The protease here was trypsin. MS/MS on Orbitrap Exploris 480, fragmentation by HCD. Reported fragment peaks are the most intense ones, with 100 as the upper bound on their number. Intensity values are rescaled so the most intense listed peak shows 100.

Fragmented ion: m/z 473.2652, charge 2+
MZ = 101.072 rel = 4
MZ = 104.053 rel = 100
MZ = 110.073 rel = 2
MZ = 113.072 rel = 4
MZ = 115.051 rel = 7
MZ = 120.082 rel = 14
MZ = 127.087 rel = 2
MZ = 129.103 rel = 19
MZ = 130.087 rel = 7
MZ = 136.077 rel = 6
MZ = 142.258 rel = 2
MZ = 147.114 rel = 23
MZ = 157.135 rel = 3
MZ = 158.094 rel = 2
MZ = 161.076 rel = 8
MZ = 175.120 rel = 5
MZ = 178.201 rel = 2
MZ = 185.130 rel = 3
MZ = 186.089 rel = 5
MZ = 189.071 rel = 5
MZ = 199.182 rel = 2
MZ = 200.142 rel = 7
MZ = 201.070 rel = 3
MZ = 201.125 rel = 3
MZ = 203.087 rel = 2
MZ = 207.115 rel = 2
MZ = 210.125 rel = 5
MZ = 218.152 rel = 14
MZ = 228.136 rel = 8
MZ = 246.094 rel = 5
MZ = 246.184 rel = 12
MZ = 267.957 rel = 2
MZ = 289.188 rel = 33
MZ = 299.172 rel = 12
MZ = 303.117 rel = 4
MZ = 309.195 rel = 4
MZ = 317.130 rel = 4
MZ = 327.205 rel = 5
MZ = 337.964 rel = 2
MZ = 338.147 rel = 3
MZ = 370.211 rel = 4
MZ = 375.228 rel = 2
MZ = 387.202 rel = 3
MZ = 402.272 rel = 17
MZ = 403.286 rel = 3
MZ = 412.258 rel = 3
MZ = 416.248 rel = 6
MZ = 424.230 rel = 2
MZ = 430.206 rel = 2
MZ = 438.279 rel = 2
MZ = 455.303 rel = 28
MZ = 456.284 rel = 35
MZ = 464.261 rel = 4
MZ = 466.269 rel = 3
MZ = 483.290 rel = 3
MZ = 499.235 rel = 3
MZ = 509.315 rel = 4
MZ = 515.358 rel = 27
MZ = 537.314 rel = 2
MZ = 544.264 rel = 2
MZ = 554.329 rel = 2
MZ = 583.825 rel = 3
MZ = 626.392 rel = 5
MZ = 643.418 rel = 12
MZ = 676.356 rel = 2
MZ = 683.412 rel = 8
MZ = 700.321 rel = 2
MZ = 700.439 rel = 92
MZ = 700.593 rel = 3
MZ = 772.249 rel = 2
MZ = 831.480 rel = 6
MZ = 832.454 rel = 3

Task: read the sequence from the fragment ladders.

The precursor ion (m/z 473.2652, charge 2+) has a neutral mass of 944.516 Da.

y series, reading in from the C-terminus, initial value water plus a proton (19.018):
y1 147.114: +128.096 = K
y2 218.152: +71.038 = A
y3 289.188: +71.036 = A
y4 402.272: +113.084 = L/I
y5 515.358: +113.086 = L/I
y6 643.418: +128.060 = Q
y7 700.439: +57.021 = G
y8 831.480: +131.041 = M
MH+ exceeds the last y ion by 114.04, corresponding to tentatively N, or G + G

b-ion series, N-terminus onward, starting at 1.007 (a proton):
b 115.051: +114.044 = tentatively N, or G + G
b 246.094: +131.043 = M
b 303.117: +57.023 = G
b 544.264: +241.147 = a mass that would fit L/I + Q

These singly charged ions give only part of the sequence: <gap 114.044>MGQLLAAK. L stands for leucine or isoleucine, which have the same mass.

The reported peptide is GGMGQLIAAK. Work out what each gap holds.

- GG: calculated 114.043, observed 114.044
Peptide mass: 944.511 Da (calculated).

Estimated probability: 99%
Explained peaks:
immonium Q 101.072
immonium M 104.053
b2 115.051
y1-H2O 129.103
y1-NH3 130.087
y1 147.114
int. IA-CO 157.135
int. GQ-CO 158.094
int. GM-CO 161.076
int. IA 185.130
int. GQ 186.089
int. GM 189.071
y2-H2O 200.142
y2-NH3 201.125
y2 218.152
b3 246.094
y3 289.188
int. GQL 299.172
b4 303.117
int. MGQ 317.130
y4 402.272
int. GQLI 412.258
y8²⁺ 416.248
prec-H2O²⁺ 464.261
y5 515.358
b6 544.264
y6-NH3 626.392
y6 643.418
y7-NH3 683.412
y7 700.439
y8 831.480